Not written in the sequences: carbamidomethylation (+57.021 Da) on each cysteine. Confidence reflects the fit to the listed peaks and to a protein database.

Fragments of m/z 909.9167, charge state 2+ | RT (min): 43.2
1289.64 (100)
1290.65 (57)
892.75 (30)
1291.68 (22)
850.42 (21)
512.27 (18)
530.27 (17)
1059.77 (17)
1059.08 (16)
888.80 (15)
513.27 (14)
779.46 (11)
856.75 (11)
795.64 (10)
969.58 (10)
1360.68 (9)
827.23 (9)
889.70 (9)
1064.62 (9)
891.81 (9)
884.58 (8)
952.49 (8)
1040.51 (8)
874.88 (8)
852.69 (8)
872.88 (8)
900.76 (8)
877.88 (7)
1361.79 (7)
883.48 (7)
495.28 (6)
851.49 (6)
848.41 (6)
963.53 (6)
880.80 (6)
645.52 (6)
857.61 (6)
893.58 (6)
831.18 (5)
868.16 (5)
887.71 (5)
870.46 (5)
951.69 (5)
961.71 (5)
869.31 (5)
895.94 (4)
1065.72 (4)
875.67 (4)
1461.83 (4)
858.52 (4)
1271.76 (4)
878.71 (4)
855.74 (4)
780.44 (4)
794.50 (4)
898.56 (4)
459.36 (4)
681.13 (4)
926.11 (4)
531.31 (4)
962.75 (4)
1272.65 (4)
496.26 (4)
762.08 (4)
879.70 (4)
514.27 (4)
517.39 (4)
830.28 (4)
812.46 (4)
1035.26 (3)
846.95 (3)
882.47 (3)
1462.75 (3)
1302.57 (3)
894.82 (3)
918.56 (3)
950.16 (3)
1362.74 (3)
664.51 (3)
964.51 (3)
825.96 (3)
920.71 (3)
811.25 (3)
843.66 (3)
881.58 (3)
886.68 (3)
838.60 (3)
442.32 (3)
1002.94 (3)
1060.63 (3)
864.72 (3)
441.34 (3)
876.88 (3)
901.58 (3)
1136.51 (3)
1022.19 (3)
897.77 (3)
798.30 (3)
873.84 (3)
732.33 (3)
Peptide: DNQTAPQTLADM(+15.99)GGDLR
Confidence: 99%
PTMs: oxidation on M12
Error: -1.4 ppm
Explained intensity: 44%
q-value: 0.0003
Protein match: HECT-type E3 ubiquitin transferase (Herc1, E9PZP8)
Protein's organism: Mus musculus
Peak assignments:
459.36: b4
512.27: b5-H2O
517.39: y5
530.27: b5
531.31: b5 iso1
779.46: y7
780.44: y7 iso1
795.64: y15²⁺
850.42: y8
851.49: y8 iso1
952.49: b9-NH3
963.53: y9
964.51: y9 iso1
969.58: b9
1040.51: b10
1064.62: y10
1065.72: y10 iso1
1289.64: y12
1290.65: y12 iso1
1302.57: b12
1360.68: y13
1361.79: y13 iso1
1461.83: y14
1462.75: y14 iso1

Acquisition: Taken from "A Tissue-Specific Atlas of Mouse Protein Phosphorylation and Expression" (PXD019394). Taxon: Mus musculus. The sample: run type: fraction series; material: brain; extract: whole proteome, in-gel tryptic digest; fraction: 1. Enzyme used for proteolysis: trypsin. The spectra come from LTQ Orbitrap, and fragmentation was by CID. Fragment masses are of low resolution, good to about 0.5 m/z.